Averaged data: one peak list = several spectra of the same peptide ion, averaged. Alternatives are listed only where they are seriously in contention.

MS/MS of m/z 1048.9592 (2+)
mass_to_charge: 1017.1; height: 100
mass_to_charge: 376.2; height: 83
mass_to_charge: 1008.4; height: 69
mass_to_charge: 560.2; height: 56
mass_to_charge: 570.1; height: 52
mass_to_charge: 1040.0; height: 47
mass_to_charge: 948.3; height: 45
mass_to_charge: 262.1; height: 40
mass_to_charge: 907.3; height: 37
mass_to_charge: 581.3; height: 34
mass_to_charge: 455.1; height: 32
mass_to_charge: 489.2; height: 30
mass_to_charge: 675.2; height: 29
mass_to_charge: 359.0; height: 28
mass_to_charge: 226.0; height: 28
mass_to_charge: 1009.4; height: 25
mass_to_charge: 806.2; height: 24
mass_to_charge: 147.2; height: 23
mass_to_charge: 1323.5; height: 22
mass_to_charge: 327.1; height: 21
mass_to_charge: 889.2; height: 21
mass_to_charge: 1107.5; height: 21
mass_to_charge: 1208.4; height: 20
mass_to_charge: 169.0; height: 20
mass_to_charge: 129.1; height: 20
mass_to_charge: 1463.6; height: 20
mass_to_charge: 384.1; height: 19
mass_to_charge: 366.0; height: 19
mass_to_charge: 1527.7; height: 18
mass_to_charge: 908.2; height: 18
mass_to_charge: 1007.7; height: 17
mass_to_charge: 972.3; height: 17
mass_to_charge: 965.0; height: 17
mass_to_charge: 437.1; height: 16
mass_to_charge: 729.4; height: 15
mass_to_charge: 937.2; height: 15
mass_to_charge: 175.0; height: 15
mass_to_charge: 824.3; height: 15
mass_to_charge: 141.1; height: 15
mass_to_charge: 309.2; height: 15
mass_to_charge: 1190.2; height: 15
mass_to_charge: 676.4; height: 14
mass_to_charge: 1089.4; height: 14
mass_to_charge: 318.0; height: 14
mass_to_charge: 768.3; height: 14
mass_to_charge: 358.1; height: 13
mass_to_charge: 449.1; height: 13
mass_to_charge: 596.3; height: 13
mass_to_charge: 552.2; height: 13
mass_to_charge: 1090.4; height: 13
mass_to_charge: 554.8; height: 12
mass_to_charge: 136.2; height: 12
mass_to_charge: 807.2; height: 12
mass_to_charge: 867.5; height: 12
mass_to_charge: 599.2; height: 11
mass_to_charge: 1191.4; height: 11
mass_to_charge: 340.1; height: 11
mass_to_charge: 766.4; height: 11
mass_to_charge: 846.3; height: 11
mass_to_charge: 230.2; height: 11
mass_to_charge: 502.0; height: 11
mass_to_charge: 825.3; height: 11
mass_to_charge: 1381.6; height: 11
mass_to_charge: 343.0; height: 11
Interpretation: PAGTGADGM(ox)DTVTTMDAINDK
Confidence: 0.99
Modifications: oxidation on M9 | Molecular formula: C83H137N23O36S2 | Intensity explained: 65% | Backbone bonds with an ion: 18 of 20 | Residues whose order the peaks leave open: P1-A2, G8-M9
Assignments: {"376.2": "y3", "1008.4": "y9", "560.2": "y5", "570.1": "b7", "1040.0": "p-H2O²⁺", "262.1": "y2", "907.3": "y8", "455.1": "b6", "489.2": "y4", "675.2": "y6", "359.0": "y3-NH3", "226.0": "b3", "1009.4": "y9 13C", "806.2": "y7", "147.2": "y1", "1323.5": "y12", "327.1": "b4", "889.2": "b10", "1107.5": "y10", "1208.4": "y11", "169.0": "b2", "384.1": "b5", "1527.7": "y14", "908.2": "y8 13C", "972.3": "b11-H2O", "965.0": "y19²⁺", "437.1": "b6-H2O", "141.1": "a2", "309.2": "b4-H2O", "676.4": "y6 13C", "1089.4": "b12", "358.1": "y3-H2O", "552.2": "b7-H2O", "807.2": "y7 13C", "599.2": "a8", "1191.4": "y11-NH3"}

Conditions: The sample comes from Zea mays. Note that fragmentation was by HCD. Fragment tolerance: 0.5 m/z.